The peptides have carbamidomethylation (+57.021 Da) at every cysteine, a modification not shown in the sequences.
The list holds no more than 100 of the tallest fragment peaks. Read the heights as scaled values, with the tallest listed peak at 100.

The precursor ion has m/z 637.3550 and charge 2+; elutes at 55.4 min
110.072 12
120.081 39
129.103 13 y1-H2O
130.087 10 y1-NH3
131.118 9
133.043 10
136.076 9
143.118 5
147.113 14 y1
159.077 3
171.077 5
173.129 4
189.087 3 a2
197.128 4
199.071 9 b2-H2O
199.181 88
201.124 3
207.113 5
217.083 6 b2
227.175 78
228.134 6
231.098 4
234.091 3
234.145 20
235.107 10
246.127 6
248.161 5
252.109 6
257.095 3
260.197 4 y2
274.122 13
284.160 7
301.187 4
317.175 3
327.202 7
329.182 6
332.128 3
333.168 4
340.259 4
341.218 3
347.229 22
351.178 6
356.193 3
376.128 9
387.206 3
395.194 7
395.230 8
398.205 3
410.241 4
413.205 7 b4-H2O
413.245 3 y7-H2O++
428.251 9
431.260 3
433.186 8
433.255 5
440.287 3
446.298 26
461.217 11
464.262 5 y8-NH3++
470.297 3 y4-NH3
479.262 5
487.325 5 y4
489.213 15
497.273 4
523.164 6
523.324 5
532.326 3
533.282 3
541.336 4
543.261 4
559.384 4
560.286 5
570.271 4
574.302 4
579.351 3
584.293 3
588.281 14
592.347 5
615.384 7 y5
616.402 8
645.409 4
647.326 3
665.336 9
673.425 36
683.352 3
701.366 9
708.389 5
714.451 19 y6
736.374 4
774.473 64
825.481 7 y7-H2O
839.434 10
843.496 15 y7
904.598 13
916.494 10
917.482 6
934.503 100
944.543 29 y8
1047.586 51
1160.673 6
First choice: ESITEVQNLLK
Conf.: good
Other candidates: -
Mods: none | Formula: C55H96N14O20 | Precursor error: +2.3 ppm | Cleavages seen: 8 of 10 | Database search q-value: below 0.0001 | From protein: TraB family protein (FUT82_12285, A0A0B7GS19) | Residues whose order the peaks leave open: E1-S2, N8-L9
Further peaks fit a co-eluting peptide: ILICTGGIVLSK (2+), giving 227.175 is b2 | 234.145 is y2 | 340.259 is b3 | 347.229 is y3 | 446.298 is y4 | 559.384 is y5 | 616.402 is y6 | 673.425 is y7 | 774.473 is y8 | 934.503 is y9 | 1047.586 is y10 | 1160.673 is y11

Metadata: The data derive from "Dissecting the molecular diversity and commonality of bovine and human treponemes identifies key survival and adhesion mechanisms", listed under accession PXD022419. Conditions of this sample: organism: Treponema phagedenis; material: cell pellet. Digest: trypsin. Source instrument: Q Exactive.